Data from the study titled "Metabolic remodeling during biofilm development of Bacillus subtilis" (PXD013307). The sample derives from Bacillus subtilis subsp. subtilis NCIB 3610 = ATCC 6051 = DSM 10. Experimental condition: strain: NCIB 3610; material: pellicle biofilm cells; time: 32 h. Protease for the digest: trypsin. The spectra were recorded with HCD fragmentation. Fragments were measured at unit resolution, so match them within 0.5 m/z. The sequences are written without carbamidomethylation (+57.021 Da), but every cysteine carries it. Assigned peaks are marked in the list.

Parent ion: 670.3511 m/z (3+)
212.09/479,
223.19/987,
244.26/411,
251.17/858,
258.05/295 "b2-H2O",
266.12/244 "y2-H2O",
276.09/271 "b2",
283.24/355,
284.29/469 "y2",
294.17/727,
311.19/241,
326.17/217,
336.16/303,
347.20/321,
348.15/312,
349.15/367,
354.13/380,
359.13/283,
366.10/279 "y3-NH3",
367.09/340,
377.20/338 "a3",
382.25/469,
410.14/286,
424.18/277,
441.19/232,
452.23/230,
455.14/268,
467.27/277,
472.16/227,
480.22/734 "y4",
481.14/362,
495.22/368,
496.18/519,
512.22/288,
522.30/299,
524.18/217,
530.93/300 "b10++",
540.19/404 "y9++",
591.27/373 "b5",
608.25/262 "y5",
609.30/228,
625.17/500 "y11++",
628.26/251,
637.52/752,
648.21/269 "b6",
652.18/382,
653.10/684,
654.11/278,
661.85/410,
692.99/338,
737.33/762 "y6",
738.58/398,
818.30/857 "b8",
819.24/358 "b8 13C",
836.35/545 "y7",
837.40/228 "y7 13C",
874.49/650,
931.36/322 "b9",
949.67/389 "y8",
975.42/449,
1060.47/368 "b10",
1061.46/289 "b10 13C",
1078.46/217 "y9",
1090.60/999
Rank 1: KM(+15.99)EDAGLGIELVEQPVHK
Confidence in the match: very high, 99%
Alternative assignments: none
Modifications: oxidation on M2
Elemental formula: C87H145N23O29S
Calculated mass: 2008.0299 Da
Error: +0.8 ppm
Share of listed intensity explained: 35%
Backbone bonds with an ion: 12 of 17
Taxon: Bacillus subtilis
Measured neutral mass: 2008.031 Da
Order not fixed by the main ion series: K1-M2, E3-A5, P15-V16, H17-K18